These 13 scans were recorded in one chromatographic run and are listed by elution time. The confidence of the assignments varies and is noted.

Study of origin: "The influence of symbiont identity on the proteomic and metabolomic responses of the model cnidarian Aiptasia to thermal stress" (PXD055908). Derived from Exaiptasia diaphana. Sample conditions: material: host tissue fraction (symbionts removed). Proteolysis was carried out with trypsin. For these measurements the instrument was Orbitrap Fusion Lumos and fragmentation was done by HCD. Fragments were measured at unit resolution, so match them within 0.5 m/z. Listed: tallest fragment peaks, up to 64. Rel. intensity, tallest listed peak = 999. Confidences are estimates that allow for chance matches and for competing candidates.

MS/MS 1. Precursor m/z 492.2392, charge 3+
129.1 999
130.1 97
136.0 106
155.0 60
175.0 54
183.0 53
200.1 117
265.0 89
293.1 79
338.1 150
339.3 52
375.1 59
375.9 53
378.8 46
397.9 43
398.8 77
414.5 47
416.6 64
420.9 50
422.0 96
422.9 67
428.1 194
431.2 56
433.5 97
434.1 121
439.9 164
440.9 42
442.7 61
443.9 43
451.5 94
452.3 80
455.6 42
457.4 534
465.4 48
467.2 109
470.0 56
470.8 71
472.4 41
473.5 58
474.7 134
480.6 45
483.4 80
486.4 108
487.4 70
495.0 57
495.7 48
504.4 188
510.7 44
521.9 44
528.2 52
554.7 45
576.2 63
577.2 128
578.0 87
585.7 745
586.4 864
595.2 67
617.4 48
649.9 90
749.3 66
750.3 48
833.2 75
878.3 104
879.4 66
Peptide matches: {"AKYEE(+57.02)AMKEYR": "25%", "AKYE(+57.02)EAMKEYR": "20%"}
Fragment matches (top candidate):
y1	175.0
y2	338.1
y3	467.2
y4	595.2
b2	200.1
b6	749.3
b6^2+	375.1
y4-H2O	577.2
b2-NH3	183.0
precursor-H2O^3+	486.4
immonium Y	136.0

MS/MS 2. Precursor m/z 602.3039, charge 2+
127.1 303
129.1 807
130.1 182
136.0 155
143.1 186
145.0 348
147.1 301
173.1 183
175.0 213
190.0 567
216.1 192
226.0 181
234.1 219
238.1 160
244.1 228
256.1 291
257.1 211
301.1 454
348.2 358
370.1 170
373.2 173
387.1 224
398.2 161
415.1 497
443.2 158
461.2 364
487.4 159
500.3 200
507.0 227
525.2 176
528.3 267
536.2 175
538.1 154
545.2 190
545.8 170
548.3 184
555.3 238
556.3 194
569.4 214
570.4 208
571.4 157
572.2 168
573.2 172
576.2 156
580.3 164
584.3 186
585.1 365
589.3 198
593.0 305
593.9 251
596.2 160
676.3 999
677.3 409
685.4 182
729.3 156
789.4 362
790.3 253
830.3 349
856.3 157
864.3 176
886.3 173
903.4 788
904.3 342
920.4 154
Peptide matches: {"(+57.02)-DQNISQLNSK": "70%", "D(+57.02)QNISQLNSK": "5%"}
Fragment matches (top candidate):
y1	147.1
y2	234.1
y3	348.2
y4	461.2
y5	589.3
y6	676.3
y7	789.4
y8	903.4
b1	173.1
b2	301.1
b3	415.1
b4	528.3
b7	856.3
y1-H2O	129.1
y2-H2O	216.1
y5-NH3	572.2
b3-NH3	398.2
a1	145.0
a3	387.1
a4	500.3
y4-H2O or y8-H2O^2+	443.2
precursor-H2O^2+	593.0
y6 iso1	677.3
y8 iso1	904.3

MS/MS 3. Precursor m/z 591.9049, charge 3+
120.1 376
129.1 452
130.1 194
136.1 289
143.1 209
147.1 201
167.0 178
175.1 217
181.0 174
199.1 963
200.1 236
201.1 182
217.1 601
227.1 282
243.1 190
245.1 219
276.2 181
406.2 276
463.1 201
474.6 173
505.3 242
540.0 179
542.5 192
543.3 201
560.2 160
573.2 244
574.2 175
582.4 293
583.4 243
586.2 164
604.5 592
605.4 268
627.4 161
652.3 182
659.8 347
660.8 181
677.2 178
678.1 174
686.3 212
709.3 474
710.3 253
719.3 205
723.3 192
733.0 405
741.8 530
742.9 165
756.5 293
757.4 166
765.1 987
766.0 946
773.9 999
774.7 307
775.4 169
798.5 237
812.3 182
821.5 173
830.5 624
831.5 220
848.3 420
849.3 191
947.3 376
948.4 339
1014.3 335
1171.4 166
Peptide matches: {"DEGTYH(+57.02)SDC(+57.02)FVC(+57.02)AR": "70%", "DEGTYHSD(+57.02)C(+57.02)FVC(+57.02)AR": "5%"}
Fragment matches (top candidate):
y1	175.1
y3	406.2
y4	505.3
y5	652.3
y6	812.3
y8	1014.3
y9^2+	604.5
y10^2+	686.3
b2	245.1
b2-H2O	227.1
a2	217.1
b12^2+ or y12^2+	765.1
precursor-H2O^3+	586.2
immonium F	120.1
immonium Y	136.1

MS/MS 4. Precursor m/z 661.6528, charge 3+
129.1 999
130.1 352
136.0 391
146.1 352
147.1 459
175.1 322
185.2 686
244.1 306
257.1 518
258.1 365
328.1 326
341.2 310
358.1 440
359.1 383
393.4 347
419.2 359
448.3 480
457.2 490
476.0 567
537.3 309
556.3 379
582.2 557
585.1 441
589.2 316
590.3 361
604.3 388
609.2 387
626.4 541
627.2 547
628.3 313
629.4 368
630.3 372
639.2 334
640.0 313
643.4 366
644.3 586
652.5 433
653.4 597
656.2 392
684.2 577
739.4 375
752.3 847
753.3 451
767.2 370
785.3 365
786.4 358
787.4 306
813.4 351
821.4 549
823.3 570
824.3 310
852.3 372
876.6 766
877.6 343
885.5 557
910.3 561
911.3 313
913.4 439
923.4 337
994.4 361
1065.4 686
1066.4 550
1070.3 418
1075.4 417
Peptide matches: {"(+57.02)-YHVVAGTQC(+57.02)SAGLYSGQK": "55%", "YH(+57.02)VVAGTQC(+57.02)SAGLYSGQK": "15%"}
Fragment matches (top candidate):
y1	147.1
y4	419.2
y5	582.2
y7	752.3
y8	823.3
y9	910.3
y10	1070.3
y16^2+	813.4
b2	358.1
b5	627.2
b6	684.2
b7	785.3
b8	913.4
b9^2+	537.3
y2-H2O	257.1
b8^2+ or b3	457.2
immonium Y	136.0
y7 iso1	753.3
y8 iso1	824.3
y9 iso1	911.3

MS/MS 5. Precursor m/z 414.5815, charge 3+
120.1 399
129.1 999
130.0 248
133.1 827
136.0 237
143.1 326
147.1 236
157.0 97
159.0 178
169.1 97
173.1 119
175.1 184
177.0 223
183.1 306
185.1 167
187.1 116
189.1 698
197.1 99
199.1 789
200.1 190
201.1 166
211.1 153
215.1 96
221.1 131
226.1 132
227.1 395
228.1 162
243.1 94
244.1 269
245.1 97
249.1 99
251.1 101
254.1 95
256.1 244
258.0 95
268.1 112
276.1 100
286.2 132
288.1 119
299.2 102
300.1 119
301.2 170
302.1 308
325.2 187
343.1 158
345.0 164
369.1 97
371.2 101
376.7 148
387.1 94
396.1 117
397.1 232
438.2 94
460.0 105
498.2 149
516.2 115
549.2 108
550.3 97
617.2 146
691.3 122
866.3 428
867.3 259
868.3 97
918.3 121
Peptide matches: {"IPLNID(+57.02)FKPK": "50%", "IPLNIDFK(+57.02)PK": "20%"}
Fragment matches (top candidate):
y1	147.1
y2	244.1
y5	691.3
y7	918.3
y7^2+	460.0
y8^2+	516.2
b2	211.1
b4	438.2
b5^2+	276.1
y1-H2O	129.1
y2-NH3	227.1
a2	183.1
immonium F	120.1

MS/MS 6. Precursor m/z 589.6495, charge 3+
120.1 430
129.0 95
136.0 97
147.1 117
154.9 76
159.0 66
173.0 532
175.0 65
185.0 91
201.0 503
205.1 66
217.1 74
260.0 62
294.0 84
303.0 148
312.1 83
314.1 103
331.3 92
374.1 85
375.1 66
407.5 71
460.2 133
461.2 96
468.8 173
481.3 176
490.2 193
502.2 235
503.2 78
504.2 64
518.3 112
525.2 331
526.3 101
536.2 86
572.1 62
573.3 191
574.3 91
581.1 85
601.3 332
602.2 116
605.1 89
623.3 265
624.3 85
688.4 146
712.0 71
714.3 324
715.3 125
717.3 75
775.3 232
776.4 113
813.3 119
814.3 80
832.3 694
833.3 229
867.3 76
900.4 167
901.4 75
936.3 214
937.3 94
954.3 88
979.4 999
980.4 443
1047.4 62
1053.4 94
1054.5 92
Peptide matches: {"H(+57.02)VQNSPFSVLVQAQR": "40%", "(+57.02)-HVQNSPFSVLVQAQR": "35%"}
Fragment matches (top candidate):
y1	175.0
y2	303.0
y3	374.1
y4	502.2
y5	601.3
y6	714.3
y7	813.3
y8	900.4
y9	1047.4
y10^2+	573.3
b2	294.0
b4	536.2
b5	623.3
b5^2+	312.1
b7	867.3
b8	954.3
b9	1053.4
b5-H2O	605.1
b8-H2O	936.3
b8-H2O^2+	468.8
b12-H2O^2+	688.4
b9-H2O^2+ or b4-H2O	518.3
immonium F	120.1
y4 iso1	503.2
y5 iso1	602.2
b5 iso1	624.3
y6 iso1	715.3
y7 iso1	814.3
y8 iso1	901.4
b8-H2O iso1	937.3

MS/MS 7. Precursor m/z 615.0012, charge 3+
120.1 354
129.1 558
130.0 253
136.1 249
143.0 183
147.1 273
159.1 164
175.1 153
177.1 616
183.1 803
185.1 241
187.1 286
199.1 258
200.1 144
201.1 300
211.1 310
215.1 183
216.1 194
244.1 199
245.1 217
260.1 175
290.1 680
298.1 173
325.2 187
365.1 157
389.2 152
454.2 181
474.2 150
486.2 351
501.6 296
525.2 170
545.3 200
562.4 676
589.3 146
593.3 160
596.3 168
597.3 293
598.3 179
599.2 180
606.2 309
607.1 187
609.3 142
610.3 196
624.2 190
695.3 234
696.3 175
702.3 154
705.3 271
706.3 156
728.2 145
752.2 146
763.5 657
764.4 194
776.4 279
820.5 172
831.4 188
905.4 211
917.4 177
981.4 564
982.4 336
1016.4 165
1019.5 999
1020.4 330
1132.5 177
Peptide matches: {"(+57.02)-FIAEESKPGEVLPELK": "70%"}
Fragment matches:
y1	147.1
y2	260.1
y4	486.2
y5	599.2
y9	981.4
y14^2+	763.5
b9	1016.4
y1-H2O	129.1
a1	177.1
a2	290.1
y3 or b3	389.2
y13^2+ or b13^2+	728.2
precursor-H2O^3+	609.3
immonium F	120.1
y9 iso1	982.4

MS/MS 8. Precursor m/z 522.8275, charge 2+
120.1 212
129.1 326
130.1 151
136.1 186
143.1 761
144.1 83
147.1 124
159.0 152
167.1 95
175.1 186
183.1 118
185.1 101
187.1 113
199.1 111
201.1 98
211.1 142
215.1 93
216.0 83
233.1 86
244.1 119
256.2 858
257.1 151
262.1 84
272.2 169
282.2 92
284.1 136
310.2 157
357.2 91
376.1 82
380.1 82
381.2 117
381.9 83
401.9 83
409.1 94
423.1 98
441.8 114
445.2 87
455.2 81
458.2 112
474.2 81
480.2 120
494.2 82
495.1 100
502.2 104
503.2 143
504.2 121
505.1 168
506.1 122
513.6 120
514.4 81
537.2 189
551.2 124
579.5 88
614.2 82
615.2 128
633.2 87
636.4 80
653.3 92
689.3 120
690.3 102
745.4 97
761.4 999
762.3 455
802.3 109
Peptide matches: {"(+57.02)-LIPLAYGIK": "60%"}
Fragment matches:
y1	147.1
y4	480.2
y5	551.2
y7	761.4
b2	284.1
b3	381.2
b4	494.2
y1-H2O	129.1
a1	143.1
a2	256.2
immonium Y	136.1
y7 iso1	762.3

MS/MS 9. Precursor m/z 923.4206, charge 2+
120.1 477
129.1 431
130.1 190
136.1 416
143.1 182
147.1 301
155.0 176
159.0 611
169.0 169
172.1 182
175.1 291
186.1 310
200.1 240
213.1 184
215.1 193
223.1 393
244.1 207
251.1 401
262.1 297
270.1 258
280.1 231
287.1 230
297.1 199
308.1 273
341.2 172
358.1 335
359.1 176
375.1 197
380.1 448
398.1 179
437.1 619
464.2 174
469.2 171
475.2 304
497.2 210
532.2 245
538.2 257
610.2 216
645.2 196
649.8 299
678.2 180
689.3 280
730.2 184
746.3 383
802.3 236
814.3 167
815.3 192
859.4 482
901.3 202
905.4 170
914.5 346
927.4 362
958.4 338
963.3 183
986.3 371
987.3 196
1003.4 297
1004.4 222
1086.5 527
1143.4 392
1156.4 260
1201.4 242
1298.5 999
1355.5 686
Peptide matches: {"QAFNDNGID(+57.02)FEYLDK": "75%", "QAFNDNGIDFE(+57.02)YLDK": "10%"}
Fragment matches (top candidate):
y1	147.1
y2	262.1
y3	375.1
y4	538.2
y6	814.3
y7	986.3
y9	1156.4
y14^2+	859.4
b2	200.1
y1-H2O	129.1
y2-H2O	244.1
b7-NH3	730.2
a2	172.1
precursor-H2O^2+	914.5
immonium F	120.1
immonium Y	136.1
y7 iso1	987.3

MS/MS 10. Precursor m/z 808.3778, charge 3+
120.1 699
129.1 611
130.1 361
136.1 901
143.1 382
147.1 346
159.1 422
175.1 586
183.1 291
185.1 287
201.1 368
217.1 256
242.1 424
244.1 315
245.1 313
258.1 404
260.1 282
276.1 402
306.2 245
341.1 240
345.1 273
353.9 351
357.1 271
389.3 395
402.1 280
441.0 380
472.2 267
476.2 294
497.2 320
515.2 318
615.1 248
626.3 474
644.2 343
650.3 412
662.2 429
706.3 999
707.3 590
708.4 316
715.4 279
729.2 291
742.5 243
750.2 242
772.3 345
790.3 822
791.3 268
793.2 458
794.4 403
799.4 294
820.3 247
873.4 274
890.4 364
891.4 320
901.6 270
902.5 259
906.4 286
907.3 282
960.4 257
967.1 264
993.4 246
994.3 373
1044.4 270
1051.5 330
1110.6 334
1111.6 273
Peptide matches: {"DEYLSRDDYSNASLSDILAM(+15.99)K selected as M+1": "90%"}
Fragment matches:
y1	147.1
y3^2+	183.1
y6	706.3
y7	793.2
y8	906.4
y9	993.4
y14^2+	772.3
b8	994.3
y1-H2O	129.1
y2-H2O	276.1
a2	217.1
b12^2+ or y13^2+	715.4
immonium Y	136.1
y6 iso1	707.3

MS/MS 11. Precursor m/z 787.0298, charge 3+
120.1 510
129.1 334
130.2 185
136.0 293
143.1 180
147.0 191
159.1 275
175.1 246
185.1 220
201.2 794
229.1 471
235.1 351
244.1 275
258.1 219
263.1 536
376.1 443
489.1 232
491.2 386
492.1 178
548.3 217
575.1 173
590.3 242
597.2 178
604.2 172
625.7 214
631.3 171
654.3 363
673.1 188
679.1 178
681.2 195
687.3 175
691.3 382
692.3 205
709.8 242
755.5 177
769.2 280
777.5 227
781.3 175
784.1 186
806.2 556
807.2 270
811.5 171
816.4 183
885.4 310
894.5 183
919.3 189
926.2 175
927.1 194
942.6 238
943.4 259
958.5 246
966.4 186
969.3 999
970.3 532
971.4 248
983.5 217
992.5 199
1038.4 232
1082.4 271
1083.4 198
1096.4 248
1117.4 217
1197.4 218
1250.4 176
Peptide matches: {"DFLVDFGEEPDGPC(+57.02)LAH(+57.02)EVR": "50%", "DFLVDFGEEPDGPC(+57.02)LAHE(+57.02)VR": "20%"}
Fragment matches (top candidate):
y1	175.1
y4	597.2
y8	1038.4
y9^2+	548.3
y11^2+	654.3
y15^2+	885.4
y17^2+	992.5
b2	263.1
b3	376.1
b5	590.3
a2	235.1
b13^2+ or y12-H2O^2+	709.8
immonium F	120.1

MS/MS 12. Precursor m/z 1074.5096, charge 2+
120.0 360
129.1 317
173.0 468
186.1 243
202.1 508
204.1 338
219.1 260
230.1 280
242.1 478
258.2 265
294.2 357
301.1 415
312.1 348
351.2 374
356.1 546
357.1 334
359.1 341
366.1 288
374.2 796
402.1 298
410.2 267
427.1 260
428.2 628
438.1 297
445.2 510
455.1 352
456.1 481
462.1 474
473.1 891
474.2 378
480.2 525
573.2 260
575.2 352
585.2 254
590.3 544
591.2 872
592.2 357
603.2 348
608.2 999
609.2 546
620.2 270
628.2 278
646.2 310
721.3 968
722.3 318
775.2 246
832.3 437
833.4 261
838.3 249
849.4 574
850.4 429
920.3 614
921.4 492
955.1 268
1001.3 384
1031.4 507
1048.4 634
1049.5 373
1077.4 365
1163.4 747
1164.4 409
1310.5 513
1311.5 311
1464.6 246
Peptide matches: {"ATSNVFAM(+15.99)FDQAQIQE(+57.02)FK": "65%", "ATSNVFAM(+15.99)FDQAQIQEFK(+57.02)": "5%"}
Fragment matches (top candidate):
y2	294.2
y3	480.2
y4	608.2
y5	721.3
y6	849.4
y7	920.3
y8	1048.4
y9	1163.4
y10	1310.5
b2	173.0
b4	374.2
b5	473.1
b6	620.2
b8	838.3
y9-H2O^2+	573.2
b3-H2O	242.1
b4-H2O	356.1
b5-H2O	455.1
b5-NH3	456.1
b6-NH3	603.2
a5	445.2
immonium F	120.0
b5 iso1	474.2
y5 iso1	722.3
y8 iso1	1049.5
y9 iso1	1164.4
y10 iso1	1311.5

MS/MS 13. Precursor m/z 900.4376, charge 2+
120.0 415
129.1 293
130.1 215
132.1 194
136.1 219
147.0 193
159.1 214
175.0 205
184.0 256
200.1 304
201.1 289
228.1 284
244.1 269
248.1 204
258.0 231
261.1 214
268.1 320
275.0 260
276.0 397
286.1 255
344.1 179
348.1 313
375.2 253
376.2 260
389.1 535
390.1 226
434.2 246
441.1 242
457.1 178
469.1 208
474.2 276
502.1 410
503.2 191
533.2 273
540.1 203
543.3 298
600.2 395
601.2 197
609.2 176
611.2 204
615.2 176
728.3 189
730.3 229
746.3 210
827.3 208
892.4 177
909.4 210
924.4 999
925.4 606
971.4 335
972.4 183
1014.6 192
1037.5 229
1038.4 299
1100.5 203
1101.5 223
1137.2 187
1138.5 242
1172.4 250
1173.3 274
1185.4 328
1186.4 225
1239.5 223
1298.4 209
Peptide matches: {"(+57.02)-C(+57.02)GNILFEYNVVTGEK": "75%"}
Fragment matches:
y1	147.0
y2	276.0
y4	434.2
y5	533.2
y7	746.3
y8	909.4
y9	1038.4
y10	1185.4
b2	275.0
b3	389.1
b4	502.1
b5	615.2
y1-H2O	129.1
y2-H2O	258.0
y7-H2O	728.3
a4	474.2
a10	1239.5
immonium F	120.0
immonium Y	136.1
y10 iso1	1186.4